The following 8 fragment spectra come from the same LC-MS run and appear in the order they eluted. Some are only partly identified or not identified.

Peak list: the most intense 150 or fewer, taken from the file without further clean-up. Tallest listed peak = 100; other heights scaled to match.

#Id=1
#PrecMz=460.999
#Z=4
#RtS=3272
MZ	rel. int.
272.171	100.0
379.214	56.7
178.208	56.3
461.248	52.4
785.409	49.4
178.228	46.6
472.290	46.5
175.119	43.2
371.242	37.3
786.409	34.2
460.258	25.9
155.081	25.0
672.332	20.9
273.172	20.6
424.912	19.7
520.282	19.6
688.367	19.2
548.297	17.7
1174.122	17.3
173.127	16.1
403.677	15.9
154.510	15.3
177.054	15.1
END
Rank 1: KGEK[GG]DIPGLTDTTVPR 0.65; alternatively K[GG]GEKDIPGLTDTTVPR 0.25
Protein match: Small ribosomal subunit protein eS6 (RPS6, P62753)
Marked peaks (best match): 155.081 -> int. PG, 175.119 -> y1, 272.171 -> y2, 273.172 -> y2 isotope, 371.242 -> y3, 472.290 -> y4, 520.282 -> y10-NH3++, 672.332 -> b5, 688.367 -> y6, 785.409 -> b6, 786.409 -> b6 isotope

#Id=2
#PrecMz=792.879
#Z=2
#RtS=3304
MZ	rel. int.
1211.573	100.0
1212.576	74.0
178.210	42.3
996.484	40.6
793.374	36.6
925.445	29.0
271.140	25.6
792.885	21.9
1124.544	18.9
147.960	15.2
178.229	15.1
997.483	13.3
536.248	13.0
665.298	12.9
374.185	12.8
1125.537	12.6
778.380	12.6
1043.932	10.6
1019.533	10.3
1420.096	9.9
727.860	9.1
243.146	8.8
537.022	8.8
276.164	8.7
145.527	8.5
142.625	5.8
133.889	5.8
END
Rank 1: MK[GG]SQAFIEMETR 0.99
Chemical formula: C66H109N19O22S2
Theoretical neutral mass: 1583.7436 Da
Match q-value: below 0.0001
Protein match: Matrin-3 (MATR3, P43243)
Marked peaks: 276.164 -> y2, 374.185 -> b2, 536.248 -> y4, 665.298 -> y5, 778.380 -> y6, 792.885 -> precursor++, 925.445 -> y7, 996.484 -> y8, 997.483 -> y8 isotope, 1124.544 -> y9, 1211.573 -> y10, 1212.576 -> y10 isotope

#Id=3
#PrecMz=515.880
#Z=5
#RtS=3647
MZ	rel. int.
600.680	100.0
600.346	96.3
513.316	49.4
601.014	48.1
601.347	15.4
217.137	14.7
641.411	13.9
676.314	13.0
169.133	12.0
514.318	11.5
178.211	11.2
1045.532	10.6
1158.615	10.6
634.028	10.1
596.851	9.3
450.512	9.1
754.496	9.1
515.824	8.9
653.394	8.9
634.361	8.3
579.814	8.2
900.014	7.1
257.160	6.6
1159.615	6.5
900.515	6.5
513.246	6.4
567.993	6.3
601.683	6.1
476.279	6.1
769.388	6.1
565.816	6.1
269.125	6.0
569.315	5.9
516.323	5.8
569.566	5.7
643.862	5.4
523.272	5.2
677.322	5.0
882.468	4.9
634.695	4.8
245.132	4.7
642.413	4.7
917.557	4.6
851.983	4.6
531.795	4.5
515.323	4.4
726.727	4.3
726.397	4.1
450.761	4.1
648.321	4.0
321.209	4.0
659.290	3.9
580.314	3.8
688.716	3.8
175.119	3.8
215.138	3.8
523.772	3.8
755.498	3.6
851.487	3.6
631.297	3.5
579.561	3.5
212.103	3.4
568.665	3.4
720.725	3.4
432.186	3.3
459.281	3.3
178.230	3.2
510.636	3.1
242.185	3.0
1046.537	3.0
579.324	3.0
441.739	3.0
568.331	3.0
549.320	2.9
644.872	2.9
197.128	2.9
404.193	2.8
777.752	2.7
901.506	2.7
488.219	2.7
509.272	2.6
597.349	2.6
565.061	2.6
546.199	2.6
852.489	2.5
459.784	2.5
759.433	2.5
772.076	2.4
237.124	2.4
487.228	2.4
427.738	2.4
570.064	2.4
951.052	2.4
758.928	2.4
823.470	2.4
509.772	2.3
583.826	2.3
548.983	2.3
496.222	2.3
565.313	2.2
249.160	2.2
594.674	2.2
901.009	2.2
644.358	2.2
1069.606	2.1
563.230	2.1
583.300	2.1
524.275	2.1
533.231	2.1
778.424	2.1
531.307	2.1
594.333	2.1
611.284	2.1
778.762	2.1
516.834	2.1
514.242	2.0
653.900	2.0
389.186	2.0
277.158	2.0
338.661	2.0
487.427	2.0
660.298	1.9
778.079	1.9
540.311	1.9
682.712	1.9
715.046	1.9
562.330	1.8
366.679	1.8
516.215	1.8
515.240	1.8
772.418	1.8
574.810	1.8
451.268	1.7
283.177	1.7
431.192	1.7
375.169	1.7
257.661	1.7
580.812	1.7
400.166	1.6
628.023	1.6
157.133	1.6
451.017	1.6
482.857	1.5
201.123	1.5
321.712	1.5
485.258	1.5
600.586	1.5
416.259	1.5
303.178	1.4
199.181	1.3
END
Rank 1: IMGPNYTPGKK[GG]EDLYLKPIQR 0.90; alternatively IMGPNYTPGK[GG]KEDLYLKPIQR 0.10
Chemical formula: C116H187N31O33S
Theoretical neutral mass: 2574.3628 Da
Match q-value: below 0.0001
Protein match: Elongation factor 2 (EEF2, P13639)
Marked peaks (best match): 175.119 -> y1, 212.103 -> int. PN, 217.137 -> a2, 242.185 -> int. LK, 245.132 -> b2, 257.160 -> y4++, 257.661 -> y4++ isotope, 269.125 -> int. GPN, 283.177 -> int. PGK, 303.178 -> y2, 321.209 -> y5++, 321.712 -> y5++ isotope, 375.169 -> int. PNY, 400.166 -> int. MGPN, 416.259 -> y3, 432.186 -> int. GPNY, 459.281 -> y7++, 459.784 -> y7++ isotope, 485.258 -> a5, 496.222 -> b5-NH3, 513.246 -> b5, 513.316 -> y4, 514.318 -> y4 isotope, 515.323 -> y4 2nd isotope, 548.983 -> y12+++, 549.320 -> y12+++ isotope, 567.993 -> y13+++, 568.331 -> y13+++ isotope, 568.665 -> y13+++ 2nd isotope, 600.346 -> y14+++, 600.680 -> y14+++ isotope, 601.014 -> y14+++ 2nd isotope, 601.347 -> y14+++ 3rd isotope, 634.028 -> y15+++, 634.361 -> y15+++ isotope, 634.695 -> y15+++ 2nd isotope, 641.411 -> y5, 642.413 -> y5 isotope, 648.321 -> a6, 659.290 -> b6-NH3, 660.298 -> b6-NH3 isotope, 676.314 -> b6, 677.322 -> b6 isotope, 726.397 -> y17+++, 726.727 -> y17+++ isotope, 754.496 -> y6, 755.498 -> y6 isotope, 758.928 -> y11++, 759.433 -> y11++ isotope, 769.388 -> int. PGKK[GG]ED, 777.752 -> y19+++, 851.487 -> y13++, 851.983 -> y13++ isotope, 852.489 -> y13++ 2nd isotope, 900.014 -> y14++, 900.515 -> y14++ isotope, 901.009 -> y14++ 2nd isotope, 901.506 -> y14++ 3rd isotope, 917.557 -> y7

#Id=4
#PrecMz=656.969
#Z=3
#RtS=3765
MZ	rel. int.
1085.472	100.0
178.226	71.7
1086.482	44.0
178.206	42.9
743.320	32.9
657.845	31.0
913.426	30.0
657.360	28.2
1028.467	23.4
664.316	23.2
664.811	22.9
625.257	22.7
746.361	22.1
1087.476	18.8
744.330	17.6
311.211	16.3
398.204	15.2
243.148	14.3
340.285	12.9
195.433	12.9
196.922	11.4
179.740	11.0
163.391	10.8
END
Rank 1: DNQGNLK[GG]GDGLC[Carbamidomethyl]C[Carbamidomethyl]YLK 0.90
Chemical formula: C80H129N25O29S2
Theoretical neutral mass: 1967.8829 Da
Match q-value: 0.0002
Protein match: 17S U2 SnRNP complex component HTATSF1 (HTATSF1, O43719)
Marked peaks: 625.257 -> b6-NH3, 664.316 -> y10++, 743.320 -> y5, 744.330 -> y5 isotope, 913.426 -> y7, 1085.472 -> y9, 1086.482 -> y9 isotope, 1087.476 -> y9 2nd isotope

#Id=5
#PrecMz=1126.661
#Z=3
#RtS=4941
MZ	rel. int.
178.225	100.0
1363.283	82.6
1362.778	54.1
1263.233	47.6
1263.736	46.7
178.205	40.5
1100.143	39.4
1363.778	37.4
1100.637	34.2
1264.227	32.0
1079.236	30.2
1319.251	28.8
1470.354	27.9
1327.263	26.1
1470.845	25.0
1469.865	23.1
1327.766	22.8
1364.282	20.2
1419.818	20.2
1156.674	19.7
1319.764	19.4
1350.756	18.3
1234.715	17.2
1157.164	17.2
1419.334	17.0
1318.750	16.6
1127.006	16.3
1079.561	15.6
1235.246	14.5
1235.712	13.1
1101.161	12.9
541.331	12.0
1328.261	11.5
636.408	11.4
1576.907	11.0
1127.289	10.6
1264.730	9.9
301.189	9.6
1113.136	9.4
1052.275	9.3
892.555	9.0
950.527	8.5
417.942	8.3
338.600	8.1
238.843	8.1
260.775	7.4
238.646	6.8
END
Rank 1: LLGGVTIAQGGVLPNIQAVLLPKK[GG]TESHKPGK 0.30; alternatively LLGGVTIAQGGVLPNIQAVLLPKKTESHK[GG]PGK 0.30; alternatively LLGGVTIAQGGVLPNIQAVLLPK[GG]KTESHKPGK 0.20; alternatively LLGGVTIAQGGVLPNIQAVLLPKKTESHKPGK[GG] 0.05
Protein match: Histone H2A type 2-B (H2AC21, Q8IUE6)
Marked peaks (best match): 301.189 -> y3, 541.331 -> b6, 636.408 -> b7-H2O, 950.527 -> b11-NH3, 1100.143 -> y19++, 1100.637 -> y19++ isotope, 1156.674 -> y20++, 1234.715 -> y22++, 1263.233 -> y23++, 1263.736 -> y23++ isotope, 1264.227 -> y23++ 2nd isotope, 1264.730 -> y23++ 3rd isotope, 1318.750 -> y24-NH3++, 1319.251 -> y24-NH3++ isotope, 1319.764 -> y24-NH3++ 2nd isotope, 1327.263 -> y24++, 1327.766 -> y24++ isotope, 1328.261 -> y24++ 2nd isotope, 1350.756 -> y11, 1362.778 -> y25++, 1363.283 -> y25++ isotope, 1363.778 -> y25++ 2nd isotope, 1364.282 -> y25++ 3rd isotope, 1419.334 -> y26++, 1469.865 -> y27++, 1470.354 -> y27++ isotope, 1470.845 -> y27++ 2nd isotope, 1576.907 -> y13

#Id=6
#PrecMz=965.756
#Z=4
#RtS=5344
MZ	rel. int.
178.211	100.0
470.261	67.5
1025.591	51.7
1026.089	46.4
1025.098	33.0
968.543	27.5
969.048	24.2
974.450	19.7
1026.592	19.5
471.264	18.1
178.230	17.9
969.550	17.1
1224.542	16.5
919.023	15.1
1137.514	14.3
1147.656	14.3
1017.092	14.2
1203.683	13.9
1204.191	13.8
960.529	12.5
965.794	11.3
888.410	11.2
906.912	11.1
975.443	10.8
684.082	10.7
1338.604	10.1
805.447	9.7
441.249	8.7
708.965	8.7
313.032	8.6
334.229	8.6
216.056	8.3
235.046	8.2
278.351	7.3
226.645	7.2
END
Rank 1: K[GG]PLLESGTLGTKGNVQVVIPFLTESYSSSQDPPEK 0.50; alternatively KPLLESGTLGTK[GG]GNVQVVIPFLTESYSSSQDPPEK 0.40
Protein match: Ubiquitin-like modifier-activating enzyme 1 (UBA1, P22314)
Marked peaks (best match): 441.249 -> int. NVQV, 470.261 -> y4, 471.264 -> y4 isotope, 805.447 -> b15++, 919.023 -> b17++, 968.543 -> b18++, 969.048 -> b18++ isotope, 969.550 -> b18++ 2nd isotope, 974.450 -> y9, 1025.098 -> b19++, 1025.591 -> b19++ isotope, 1026.089 -> b19++ 2nd isotope, 1026.592 -> b19++ 3rd isotope, 1137.514 -> y10, 1203.683 -> b22++, 1204.191 -> b22++ isotope, 1224.542 -> y11

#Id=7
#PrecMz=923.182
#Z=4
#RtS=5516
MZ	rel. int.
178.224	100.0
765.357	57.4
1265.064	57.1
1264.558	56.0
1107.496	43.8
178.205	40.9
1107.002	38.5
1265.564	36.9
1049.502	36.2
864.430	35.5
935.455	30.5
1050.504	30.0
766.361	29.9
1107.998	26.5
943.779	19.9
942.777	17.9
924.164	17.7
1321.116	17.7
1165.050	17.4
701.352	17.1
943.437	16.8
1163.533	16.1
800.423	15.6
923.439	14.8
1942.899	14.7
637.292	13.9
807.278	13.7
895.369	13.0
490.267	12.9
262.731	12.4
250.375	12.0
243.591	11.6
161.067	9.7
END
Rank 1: GLATFC[Carbamidomethyl]LDK[GG]DALRDEYDDLSDLNAVQM[Oxidation]ESVR 0.90
Chemical formula: C154H245N43O58S2
Theoretical neutral mass: 3688.6985 Da
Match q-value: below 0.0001
Protein match: Membrane-associated progesterone receptor component 2 (PGRMC2, O15173)
Marked peaks: 490.267 -> b5, 637.292 -> y5, 701.352 -> b12-H2O++, 765.357 -> y6, 766.361 -> y6 isotope, 800.423 -> y7-CH4SO, 864.430 -> y7, 935.455 -> y8, 942.777 -> b24+++, 1049.502 -> y9, 1050.504 -> y9 isotope, 1107.002 -> b18++, 1107.496 -> b18++ isotope, 1107.998 -> b18++ 2nd isotope, 1163.533 -> b19++, 1264.558 -> b21++, 1265.064 -> b21++ isotope, 1265.564 -> b21++ 2nd isotope, 1321.116 -> b22++

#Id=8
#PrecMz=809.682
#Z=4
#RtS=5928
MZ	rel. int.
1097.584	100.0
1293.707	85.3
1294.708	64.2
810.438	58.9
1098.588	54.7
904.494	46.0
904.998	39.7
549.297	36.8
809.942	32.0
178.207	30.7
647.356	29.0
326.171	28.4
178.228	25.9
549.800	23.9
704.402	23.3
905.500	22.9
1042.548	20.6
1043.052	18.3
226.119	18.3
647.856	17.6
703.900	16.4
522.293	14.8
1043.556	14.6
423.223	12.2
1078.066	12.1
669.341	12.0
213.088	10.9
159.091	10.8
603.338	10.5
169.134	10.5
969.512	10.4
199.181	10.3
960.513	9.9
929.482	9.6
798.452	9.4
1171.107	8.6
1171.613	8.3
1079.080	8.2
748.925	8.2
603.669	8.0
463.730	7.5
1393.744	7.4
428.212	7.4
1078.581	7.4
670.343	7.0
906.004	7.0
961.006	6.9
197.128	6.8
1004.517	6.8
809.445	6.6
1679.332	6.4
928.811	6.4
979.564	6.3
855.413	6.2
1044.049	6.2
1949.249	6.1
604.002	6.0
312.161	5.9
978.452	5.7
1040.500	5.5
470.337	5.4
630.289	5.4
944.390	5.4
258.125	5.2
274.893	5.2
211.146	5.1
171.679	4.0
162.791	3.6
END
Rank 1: LIPQPAFQWAFEPDVFQK[GG]QAILHLER 0.90
Chemical formula: C153H227N39O39
Theoretical neutral mass: 3234.6978 Da
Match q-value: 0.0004
Protein match: Superkiller complex protein 2 (SKIC2, Q15477)
Marked peaks: 159.091 -> imm(W), 199.181 -> a2, 603.338 -> y14+++, 603.669 -> y14+++ isotope, 604.002 -> y14+++ 2nd isotope, 748.925 -> y11++, 798.452 -> y12++, 904.494 -> y14++, 904.998 -> y14++ isotope, 905.500 -> y14++ 2nd isotope, 906.004 -> y14++ 3rd isotope, 928.811 -> y22+++, 979.564 -> y8, 1042.548 -> y16++, 1043.052 -> y16++ isotope, 1043.556 -> y16++ 2nd isotope, 1044.049 -> y16++ 3rd isotope, 1078.066 -> y17++, 1171.107 -> y18++, 1171.613 -> y18++ isotope

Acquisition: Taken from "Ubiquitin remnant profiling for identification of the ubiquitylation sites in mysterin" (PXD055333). organism=Homo sapiens. Conditions of this sample: strain: HEK293T; material: cells; extract: K-ε-GG ubiquitin remnant peptide enrichment. The peptides result from digestion with trypsin. How were the spectra acquired? On Orbitrap Fusion Lumos, using HCD.